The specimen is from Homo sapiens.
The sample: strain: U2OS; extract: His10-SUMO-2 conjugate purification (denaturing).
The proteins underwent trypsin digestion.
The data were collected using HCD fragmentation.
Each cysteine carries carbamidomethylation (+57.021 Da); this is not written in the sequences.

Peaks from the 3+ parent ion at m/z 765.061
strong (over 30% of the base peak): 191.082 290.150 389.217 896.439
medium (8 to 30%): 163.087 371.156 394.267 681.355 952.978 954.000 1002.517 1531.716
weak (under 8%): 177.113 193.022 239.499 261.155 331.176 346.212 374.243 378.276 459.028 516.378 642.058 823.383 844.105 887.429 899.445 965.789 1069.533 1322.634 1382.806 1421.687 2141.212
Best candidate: [+43.0058]-FVVLPTGDVWSRPDGSYLNK, probability 90%
Monoisotopic mass: 2292.1539 Da; From protein: Fibroblast growth factor receptor-like 1 (FGFRL1, Q8N441)
Explained peaks: 163.087 [a1+], 191.082 [b1+], 261.155 [y2+], 290.150 [b2+], 371.156 [int(PTGD)], 374.243 [y3+], 389.217 [b3+], 681.355 [y6+], 887.429 [y16-H2O++], 896.439 [y16++], 952.978 [y17++], 1002.517 [y18++], 1322.634 [y11+]